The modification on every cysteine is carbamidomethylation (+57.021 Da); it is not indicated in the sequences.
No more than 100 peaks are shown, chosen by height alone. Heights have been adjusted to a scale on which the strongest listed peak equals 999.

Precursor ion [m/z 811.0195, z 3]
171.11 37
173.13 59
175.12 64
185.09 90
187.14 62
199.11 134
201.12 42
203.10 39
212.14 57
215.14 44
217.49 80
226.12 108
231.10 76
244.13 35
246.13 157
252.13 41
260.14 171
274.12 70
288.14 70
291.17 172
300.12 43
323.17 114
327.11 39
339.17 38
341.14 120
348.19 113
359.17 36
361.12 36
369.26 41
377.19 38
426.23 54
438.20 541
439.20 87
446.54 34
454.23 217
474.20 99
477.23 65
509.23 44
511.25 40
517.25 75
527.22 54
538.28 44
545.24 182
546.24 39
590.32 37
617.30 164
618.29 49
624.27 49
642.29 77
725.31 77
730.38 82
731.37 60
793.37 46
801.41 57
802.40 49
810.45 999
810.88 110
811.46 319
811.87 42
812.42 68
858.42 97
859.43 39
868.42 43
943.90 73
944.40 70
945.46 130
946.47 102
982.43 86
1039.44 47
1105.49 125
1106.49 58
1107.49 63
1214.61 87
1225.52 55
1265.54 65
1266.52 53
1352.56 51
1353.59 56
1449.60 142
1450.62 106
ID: (+43.01)-MLADAPPQDPSCCSGALYYGSK (75%)
Measured neutral mass: 2430.037 Da
Marked peaks: PS internal 185.09 | PQ internal 226.12 | a2 260.14 | b2 288.14 | y3 291.17 | DPS internal 300.12 | PPQ internal 323.17 | PQD internal 341.14 | ALY internal 348.19 | b3 359.17 | PPQD internal 438.20 | PPQD internal 13C 439.20 | y4 454.23 | b4 474.20 | a5 517.25 | b5-H2O 527.22 | b5 545.24 | b5 13C 546.24 | y5 617.30 | y11-H2O(2+) 624.27 | b6 642.29 | y13(2+) 725.31 | y6 730.38 | y7 801.41 | y7 13C 802.40 | y8 858.42 | y8 13C 859.43 | y17(2+) 943.90 | y17(2+) 13C 944.40 | y9 945.46 | y9 13C 946.47 | b9 982.43 | y10 1105.49 | y10 13C 1106.49 | y10 13C2 1107.49 | y11 1265.54 | y12 1352.56 | y13 1449.60

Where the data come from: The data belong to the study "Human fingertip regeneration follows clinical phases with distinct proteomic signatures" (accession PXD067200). Organism of origin: Homo sapiens. The sample: material: wound fluid; clinical group: fingertip amputation wound; treatment: silicone finger cap. The sample was digested using trypsin. The instrument in this experiment was Q Exactive HF.